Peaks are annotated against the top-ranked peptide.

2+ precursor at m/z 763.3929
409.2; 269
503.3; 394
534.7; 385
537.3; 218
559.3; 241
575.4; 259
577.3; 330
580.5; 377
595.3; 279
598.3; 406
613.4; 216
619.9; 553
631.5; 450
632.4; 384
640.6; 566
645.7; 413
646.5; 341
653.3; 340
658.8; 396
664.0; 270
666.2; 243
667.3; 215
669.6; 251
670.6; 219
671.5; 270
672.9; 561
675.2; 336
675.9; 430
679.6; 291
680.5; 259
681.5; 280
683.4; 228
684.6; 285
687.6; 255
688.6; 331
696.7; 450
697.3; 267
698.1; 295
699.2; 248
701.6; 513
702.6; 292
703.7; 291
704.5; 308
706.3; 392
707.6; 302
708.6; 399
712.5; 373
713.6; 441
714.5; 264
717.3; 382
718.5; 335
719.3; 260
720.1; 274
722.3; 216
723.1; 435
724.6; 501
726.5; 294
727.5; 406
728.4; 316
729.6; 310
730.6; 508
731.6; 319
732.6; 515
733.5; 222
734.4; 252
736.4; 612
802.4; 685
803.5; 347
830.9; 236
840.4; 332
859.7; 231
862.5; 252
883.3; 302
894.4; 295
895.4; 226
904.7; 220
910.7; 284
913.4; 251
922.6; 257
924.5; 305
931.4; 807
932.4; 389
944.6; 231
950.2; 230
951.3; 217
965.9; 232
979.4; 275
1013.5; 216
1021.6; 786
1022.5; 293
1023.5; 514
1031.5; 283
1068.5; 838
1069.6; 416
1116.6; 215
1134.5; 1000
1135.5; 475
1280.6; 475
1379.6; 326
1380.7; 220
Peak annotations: y9 (1068.5), y8 (931.4), y7 (802.4), y11++ (619.9), b10 (1023.5), b12 (1280.6), y9 13C (1069.6), y4 (503.3), y8 13C (932.4), y7 13C (803.5), b6-H2O (577.3), b13 (1379.6), b9 (894.4), y12++ (684.6), b6 (595.3), b13 13C (1380.7)
Plausible peptides: {"TGEGLHEGLEWAVK": "very high, 99%"}
Modifications: none
Formula: C68H104N18O22
Theoretical neutral mass: 1524.7573 Da
Mass error: +9.2 ppm
Backbone bonds with an ion: 9 of 13
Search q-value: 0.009
Order not shown by the fragments: T1-G2, G4-L5, G8-L9, W11-A12

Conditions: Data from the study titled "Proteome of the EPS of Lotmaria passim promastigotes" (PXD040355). The study characterises the protein composition of extracellular polymeric substances (EPS) with extracellular vesicles secreted by promastigotes of the honeybee trypanosomatid parasite Lotmaria passim. EPS from late-log cultures was collected by ultracentrifugation and profiled by LC-MS/MS, and the protein list was compared with published vesicle proteomes of other trypanosomatids. The sample: organism: Lotmaria passim; material: extracellular polymeric substances with extracellular vesicles from promastigotes; time: late-log phase; extract: 100,000 x g ultracentrifugation pellet, in-gel trypsin digest. Digested with trypsin. MS2 spectra: CID, acquired on LTQ Orbitrap Velos. MS2 resolution: low (0.5 m/z tolerance).